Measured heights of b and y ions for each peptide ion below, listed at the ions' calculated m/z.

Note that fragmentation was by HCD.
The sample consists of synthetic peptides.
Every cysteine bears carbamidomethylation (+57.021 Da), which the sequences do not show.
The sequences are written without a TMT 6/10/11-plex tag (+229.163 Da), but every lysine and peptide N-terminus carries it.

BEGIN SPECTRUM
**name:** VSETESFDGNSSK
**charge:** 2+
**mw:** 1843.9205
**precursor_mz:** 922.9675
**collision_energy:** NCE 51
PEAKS
m/z = 329.239; y = 100; ann = b1
m/z = 376.276; y = 27; ann = y1
m/z = 416.271; y = 60; ann = b2
m/z = 463.308; y = 16; ann = y2
m/z = 545.313; y = 59; ann = b3
m/z = 550.340; y = 9; ann = y3
m/z = 646.361; y = 23; ann = b4
m/z = 664.383; y = 4; ann = y4
m/z = 721.404; y = 8; ann = y5
m/z = 775.404; y = 21; ann = b5
m/z = 862.436; y = 6; ann = b6
END SPECTRUM

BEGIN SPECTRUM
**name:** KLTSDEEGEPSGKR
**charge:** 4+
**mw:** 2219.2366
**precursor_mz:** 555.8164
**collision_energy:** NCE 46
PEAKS
m/z = 175.119; y = 48; ann = y1
m/z = 294.218; y = 23; ann = b1 2+
m/z = 295.203; y = 5; ann = y3 2+
m/z = 338.719; y = 2; ann = y4 2+
m/z = 350.760; y = 13; ann = b2 2+
m/z = 387.245; y = 75; ann = y5 2+
m/z = 401.284; y = 11; ann = b3 2+
m/z = 444.800; y = 7; ann = b4 2+
m/z = 451.766; y = 3; ann = y6 2+
m/z = 480.277; y = 17; ann = y7 2+
m/z = 502.313; y = 100; ann = b5 2+
m/z = 544.799; y = 7; ann = y8 2+
m/z = 566.834; y = 43; ann = b6 2+
m/z = 587.428; y = 6; ann = b1
m/z = 609.320; y = 16; ann = y9 2+
m/z = 631.356; y = 23; ann = b7 2+
m/z = 659.866; y = 25; ann = b8 2+
m/z = 724.388; y = 9; ann = b9 2+
m/z = 760.873; y = 4; ann = y12 2+
m/z = 773.483; y = 17; ann = y5
m/z = 817.415; y = 3; ann = y13 2+
m/z = 959.547; y = 7; ann = y7
m/z = 1003.619; y = 5; ann = b5
m/z = 1088.590; y = 4; ann = y8
m/z = 1419.691; y = 3; ann = y11
m/z = 1520.739; y = 4; ann = y12
END SPECTRUM

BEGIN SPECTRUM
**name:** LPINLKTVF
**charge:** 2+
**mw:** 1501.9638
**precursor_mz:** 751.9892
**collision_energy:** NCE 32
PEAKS
m/z = 343.254; y = 94; ann = b1
m/z = 569.392; y = 12; ann = b6 2+
m/z = 619.915; y = 19; ann = b7 2+
m/z = 669.450; y = 31; ann = b8 2+
m/z = 723.460; y = 12; ann = y4
m/z = 836.544; y = 6; ann = y5
m/z = 950.587; y = 12; ann = y6
m/z = 1160.724; y = 100; ann = y8
END SPECTRUM

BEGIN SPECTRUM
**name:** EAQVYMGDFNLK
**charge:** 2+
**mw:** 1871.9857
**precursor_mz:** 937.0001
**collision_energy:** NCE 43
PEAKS
m/z = 359.213; y = 77; ann = b1
m/z = 376.276; y = 41; ann = y1
m/z = 430.250; y = 60; ann = b2
m/z = 489.360; y = 16; ann = y2
m/z = 558.308; y = 100; ann = b3
m/z = 603.403; y = 9; ann = y3
m/z = 657.377; y = 35; ann = b4
m/z = 750.471; y = 11; ann = y4
m/z = 820.440; y = 16; ann = b5
m/z = 865.498; y = 2; ann = y5
m/z = 922.520; y = 4; ann = y6
m/z = 951.481; y = 3; ann = b6
m/z = 1008.502; y = 1; ann = b7
m/z = 1053.560; y = 2; ann = y7
m/z = 1123.529; y = 6; ann = b8
m/z = 1216.623; y = 2; ann = y8
END SPECTRUM

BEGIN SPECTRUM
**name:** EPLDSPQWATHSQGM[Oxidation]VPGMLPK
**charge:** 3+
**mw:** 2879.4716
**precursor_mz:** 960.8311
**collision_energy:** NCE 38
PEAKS
m/z = 359.213; y = 38; ann = b1
m/z = 376.276; y = 33; ann = y1
m/z = 456.266; y = 3; ann = b2
m/z = 473.328; y = 100; ann = y2
m/z = 559.319; y = 2; ann = y8 2+
m/z = 569.350; y = 4; ann = b3
m/z = 586.413; y = 11; ann = y3
m/z = 684.377; y = 38; ann = b4
m/z = 717.453; y = 4; ann = y4
m/z = 746.375; y = 6; ann = b11 2+
m/z = 771.409; y = 19; ann = b5
m/z = 774.474; y = 4; ann = y5
m/z = 789.891; y = 6; ann = b12 2+
m/z = 853.920; y = 4; ann = b13 2+
m/z = 871.527; y = 46; ann = y6
m/z = 882.431; y = 11; ann = b14 2+
m/z = 955.949; y = 3; ann = b15 2+
m/z = 970.596; y = 3; ann = y7
m/z = 996.520; y = 22; ann = b7
m/z = 1182.599; y = 6; ann = b8
m/z = 1253.636; y = 6; ann = b9
m/z = 1354.684; y = 7; ann = b10
END SPECTRUM

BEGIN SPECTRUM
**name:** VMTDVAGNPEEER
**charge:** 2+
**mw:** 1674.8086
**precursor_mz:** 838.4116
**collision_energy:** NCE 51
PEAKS
m/z = 175.119; y = 79; ann = y1
m/z = 304.162; y = 33; ann = y2
m/z = 329.239; y = 60; ann = b1
m/z = 433.204; y = 10; ann = y3
m/z = 460.279; y = 24; ann = b2
m/z = 561.327; y = 10; ann = b3
m/z = 562.247; y = 1; ann = y4
m/z = 659.299; y = 8; ann = y5
m/z = 676.354; y = 100; ann = b4
m/z = 773.342; y = 1; ann = y6
m/z = 775.422; y = 15; ann = b5
m/z = 830.364; y = 2; ann = y7
m/z = 846.459; y = 6; ann = b6
m/z = 901.401; y = 1; ann = y8
m/z = 903.481; y = 4; ann = b7
m/z = 1000.469; y = 3; ann = y9
m/z = 1017.524; y = 2; ann = b8
END SPECTRUM

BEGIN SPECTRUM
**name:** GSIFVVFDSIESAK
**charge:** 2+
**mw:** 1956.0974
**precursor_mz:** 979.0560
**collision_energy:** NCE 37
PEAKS
m/z = 287.192; y = 5; ann = b1
m/z = 374.224; y = 18; ann = b2
m/z = 376.276; y = 36; ann = y1
m/z = 447.313; y = 9; ann = y2
m/z = 487.308; y = 22; ann = b3
m/z = 534.345; y = 18; ann = y3
m/z = 634.376; y = 32; ann = b4
m/z = 663.387; y = 10; ann = y4
m/z = 733.445; y = 24; ann = b5
m/z = 776.472; y = 3; ann = y5
m/z = 832.513; y = 14; ann = b6
m/z = 863.504; y = 14; ann = y6
m/z = 978.531; y = 6; ann = y7
m/z = 979.581; y = 100; ann = b7
m/z = 1094.608; y = 7; ann = b8
m/z = 1125.599; y = 7; ann = y8
m/z = 1181.640; y = 2; ann = b9
m/z = 1224.667; y = 5; ann = y9
m/z = 1323.736; y = 1; ann = y10
m/z = 1423.767; y = 1; ann = b11
m/z = 1470.804; y = 1; ann = y11
END SPECTRUM

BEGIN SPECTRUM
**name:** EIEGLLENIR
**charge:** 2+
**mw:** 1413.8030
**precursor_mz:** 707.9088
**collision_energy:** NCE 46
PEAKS
m/z = 175.119; y = 71; ann = y1
m/z = 288.203; y = 16; ann = y2
m/z = 359.213; y = 80; ann = b1
m/z = 402.246; y = 29; ann = y3
m/z = 472.297; y = 26; ann = b2
m/z = 531.289; y = 7; ann = y4
m/z = 601.339; y = 32; ann = b3
m/z = 644.373; y = 6; ann = y5
m/z = 658.361; y = 100; ann = b4
m/z = 757.457; y = 4; ann = y6
m/z = 771.445; y = 71; ann = b5
m/z = 814.478; y = 27; ann = y7
m/z = 884.529; y = 18; ann = b6
m/z = 943.521; y = 9; ann = y8
m/z = 1013.572; y = 8; ann = b7
m/z = 1056.605; y = 13; ann = y9
m/z = 1127.615; y = 4; ann = b8
END SPECTRUM

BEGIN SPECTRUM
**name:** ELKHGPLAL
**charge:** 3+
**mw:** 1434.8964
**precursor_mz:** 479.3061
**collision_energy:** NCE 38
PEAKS
m/z = 132.102; y = 5; ann = y1
m/z = 203.139; y = 3; ann = y2
m/z = 359.213; y = 4; ann = b1
m/z = 413.276; y = 1; ann = y4
m/z = 415.281; y = 53; ann = b3 2+
m/z = 472.297; y = 2; ann = b2
m/z = 483.810; y = 32; ann = b4 2+
m/z = 512.321; y = 100; ann = b5 2+
m/z = 560.848; y = 3; ann = b6 2+
m/z = 617.390; y = 7; ann = b7 2+
m/z = 652.908; y = 2; ann = b8 2+
END SPECTRUM